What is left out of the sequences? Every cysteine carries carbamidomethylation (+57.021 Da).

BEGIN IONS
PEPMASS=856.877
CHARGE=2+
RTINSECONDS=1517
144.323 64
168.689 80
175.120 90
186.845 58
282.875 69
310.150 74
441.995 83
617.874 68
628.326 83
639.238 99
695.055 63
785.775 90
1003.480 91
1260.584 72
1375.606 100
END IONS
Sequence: [Acetyl]-ASHGEDAGAASVEQGER - 0.90
Mods: acetylation on the N-terminus; Theoretical neutral mass: 1711.7398 Da; Cleavages seen: 4 of 16; Protein match: G-patch domain and KOW motifs-containing protein (gpkow, A0A671VZY2); Location: 2-18; Precursor neutral mass: 1711.739 Da
Peak labels:
mz,ion
1375.606,y(14)
639.238,b(6)
1003.480,y(10)
175.120,y(1)
310.150,a(3)

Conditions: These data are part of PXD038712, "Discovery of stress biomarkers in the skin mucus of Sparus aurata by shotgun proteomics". Sample: Sparus aurata. Protein cleavage by trypsin. The mass spectrometer was Q Exactive.